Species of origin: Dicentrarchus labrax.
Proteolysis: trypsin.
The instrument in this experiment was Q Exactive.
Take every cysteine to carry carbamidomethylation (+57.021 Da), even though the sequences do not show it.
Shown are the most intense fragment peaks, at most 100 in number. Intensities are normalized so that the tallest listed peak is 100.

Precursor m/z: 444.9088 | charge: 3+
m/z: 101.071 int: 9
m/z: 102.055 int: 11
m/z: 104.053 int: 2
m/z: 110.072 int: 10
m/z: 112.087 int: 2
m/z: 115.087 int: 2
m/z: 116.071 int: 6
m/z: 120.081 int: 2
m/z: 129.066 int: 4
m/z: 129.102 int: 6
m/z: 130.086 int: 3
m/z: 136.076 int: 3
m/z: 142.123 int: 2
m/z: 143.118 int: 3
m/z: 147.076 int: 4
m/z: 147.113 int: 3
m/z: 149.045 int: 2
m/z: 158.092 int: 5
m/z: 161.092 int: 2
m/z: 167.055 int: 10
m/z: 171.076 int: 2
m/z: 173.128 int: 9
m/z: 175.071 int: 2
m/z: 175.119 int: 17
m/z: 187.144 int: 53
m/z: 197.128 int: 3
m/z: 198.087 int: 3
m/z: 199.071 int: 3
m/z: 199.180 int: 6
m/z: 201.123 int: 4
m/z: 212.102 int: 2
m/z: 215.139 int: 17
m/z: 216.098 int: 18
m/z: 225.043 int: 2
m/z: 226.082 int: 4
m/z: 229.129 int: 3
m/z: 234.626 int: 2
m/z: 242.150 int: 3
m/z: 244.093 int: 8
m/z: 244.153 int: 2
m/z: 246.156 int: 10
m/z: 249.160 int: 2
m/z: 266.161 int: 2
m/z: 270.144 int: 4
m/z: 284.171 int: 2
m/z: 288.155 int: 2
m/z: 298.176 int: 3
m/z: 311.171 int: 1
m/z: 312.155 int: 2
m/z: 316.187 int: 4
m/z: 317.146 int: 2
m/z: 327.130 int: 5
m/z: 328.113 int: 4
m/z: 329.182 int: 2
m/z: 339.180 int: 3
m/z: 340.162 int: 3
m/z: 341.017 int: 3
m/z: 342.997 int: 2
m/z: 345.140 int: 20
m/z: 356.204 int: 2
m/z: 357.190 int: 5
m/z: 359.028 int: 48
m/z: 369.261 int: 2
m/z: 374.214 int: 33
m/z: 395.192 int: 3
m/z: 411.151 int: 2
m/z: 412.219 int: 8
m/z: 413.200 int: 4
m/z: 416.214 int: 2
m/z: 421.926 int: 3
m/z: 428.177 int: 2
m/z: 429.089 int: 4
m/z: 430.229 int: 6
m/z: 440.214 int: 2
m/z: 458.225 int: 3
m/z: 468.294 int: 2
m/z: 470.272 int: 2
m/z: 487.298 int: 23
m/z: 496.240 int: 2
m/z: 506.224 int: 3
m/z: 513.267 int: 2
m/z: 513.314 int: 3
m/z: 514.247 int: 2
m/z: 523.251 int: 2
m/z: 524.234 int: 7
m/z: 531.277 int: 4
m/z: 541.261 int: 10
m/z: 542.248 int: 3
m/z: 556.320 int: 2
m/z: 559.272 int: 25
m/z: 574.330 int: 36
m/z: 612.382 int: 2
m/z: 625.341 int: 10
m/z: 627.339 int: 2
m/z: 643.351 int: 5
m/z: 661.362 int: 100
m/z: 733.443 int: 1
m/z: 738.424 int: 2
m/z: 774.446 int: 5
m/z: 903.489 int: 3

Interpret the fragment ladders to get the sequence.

A precursor at m/z 444.9088 with charge 3+ means a neutral mass of 1331.705 Da.

y ions, from the C-terminus, starting at water plus a proton (19.018):
y1 175.119: +156.101 = R
y2 246.156: +71.037 = A
y3 374.214: +128.058 = Q
y4 487.298: +113.084 = L/I
y5 574.330: +87.032 = S
y6 661.362: +87.032 = S
y7 774.446: +113.084 = L/I
y8 903.489: +129.043 = E
Gap between the last y ion and the whole peptide (MH+): 429.22 = a gap that this step does not resolve

Start at 1.007 (a proton) and follow the b series from the N-terminus:
b2 215.139: +214.132 = a gap (could be L/I + T, in either order)
b3 316.187: +101.048 = T
b4 430.229: +114.042 = N
b5 559.272: +129.043 = E

The steps fix [214.132 Da]TNELSSLQAR, where a mass stands for residues that they leave open. L stands for leucine or isoleucine, which have the same mass.

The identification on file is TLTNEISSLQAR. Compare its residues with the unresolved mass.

214.132 Da is TL, whose residues add up to 214.132.
Whole peptide: calculated 1331.704 Da, measured 1331.705.

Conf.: firm
Fragment annotation: 175.12 (y1 +R), 246.16 (y2 +A), 374.21 (y3 +Q), 487.30 (y4 +L), 244.15 (y4^2), 574.33 (y5 +S), 661.36 (y6 +S), 774.45 (y7 +I), 903.49 (y8 +E), 215.14 (b2 +TL), 316.19 (b3 +T), 430.23 (b4 +N), 559.27 (b5 +E), 158.09 (y1-NH3), 229.13 (y2-NH3), 356.20 (y3-H2O), 357.19 (y3-NH3), 470.27 (y4-NH3), 556.32 (y5-H2O), 643.35 (y6-H2O), 197.13 (b2-H2O), 298.18 (b3-H2O), 412.22 (b4-H2O), 413.20 (b4-NH3), 541.26 (b5-H2O), 542.25 (b5-NH3), 187.14 (a2), 531.28 (a5), 147.08 (int SS-CO), 173.13 (int IS-CO), 175.07 (int SS), 198.09 (int TN-H2O), 201.12 (int IS), 216.10 (int TN), 226.08 (int NE-H2O), 242.15 (int LQ), 244.09 (int NE), 270.14 (int ISS-H2O), 288.16 (int ISS), 311.17 (int LTN-H2O), 327.13 (int TNE-H2O), 329.18 (int LTN), 345.14 (int TNE), 416.21 (int SSLQ), 458.23 (int LTNE), 101.07 (immonium Q), 102.06 (immonium E), 112.09 (immonium R-NH3)